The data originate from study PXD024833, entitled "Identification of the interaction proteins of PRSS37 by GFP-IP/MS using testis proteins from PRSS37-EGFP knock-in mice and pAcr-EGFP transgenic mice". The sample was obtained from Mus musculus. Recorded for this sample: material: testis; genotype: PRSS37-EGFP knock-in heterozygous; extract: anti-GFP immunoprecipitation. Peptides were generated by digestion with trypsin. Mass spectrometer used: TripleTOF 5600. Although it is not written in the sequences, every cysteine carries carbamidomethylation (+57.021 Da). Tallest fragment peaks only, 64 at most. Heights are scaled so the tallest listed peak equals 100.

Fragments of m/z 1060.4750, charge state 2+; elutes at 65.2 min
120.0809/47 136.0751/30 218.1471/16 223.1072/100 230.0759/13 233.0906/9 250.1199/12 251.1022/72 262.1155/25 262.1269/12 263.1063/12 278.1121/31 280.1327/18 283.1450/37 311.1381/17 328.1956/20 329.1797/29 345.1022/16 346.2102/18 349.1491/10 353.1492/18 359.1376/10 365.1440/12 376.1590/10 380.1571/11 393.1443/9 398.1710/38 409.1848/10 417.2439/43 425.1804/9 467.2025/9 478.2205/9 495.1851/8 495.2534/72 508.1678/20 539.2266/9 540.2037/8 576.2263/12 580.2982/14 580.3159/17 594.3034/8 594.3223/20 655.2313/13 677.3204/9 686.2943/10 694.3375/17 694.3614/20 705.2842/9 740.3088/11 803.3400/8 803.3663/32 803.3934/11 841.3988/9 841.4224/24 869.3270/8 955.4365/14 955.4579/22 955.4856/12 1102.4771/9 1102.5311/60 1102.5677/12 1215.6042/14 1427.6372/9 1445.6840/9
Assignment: SYFYNDDIFNFNYAQAK
Match probability: 99%
Also possible: nothing close
PTMs: none | Calculated monoisotopic mass: 2118.9323 Da | Matched intensity: 64% | Cleavages seen: 12 of 16 | Species: Mus musculus | Precursor neutral mass: 2118.935 Da | Residues whose order the peaks leave open: S1-Y2, Y4-N5, A16-K17
Matched peaks:
mz,ion
120.0809,F immonium
136.0751,Y immonium
218.1471,y2
223.1072,a2
230.0759,int ND
233.0906,b2-H2O
250.1199,int YN-CO
251.1022,b2
278.1121,int YN
283.1450,int YF-CO
311.1381,int YF
328.1956,y3-H2O
329.1797,y3-NH3
345.1022,int NDD
346.2102,y3
349.1491,int NYA
376.1590,int NFN
380.1571,b3-H2O
398.1710,b3
409.1848,int FNF
417.2439,y4
425.1804,int FYN
508.1678,int YNDD
539.2266,int NFNY
580.3159,y5
677.3204,y6-NH3
694.3614,y6
841.4224,y7
955.4579,y8
1102.5311,y9
1215.6042,y10
1427.6372,y12-H2O
1445.6840,y12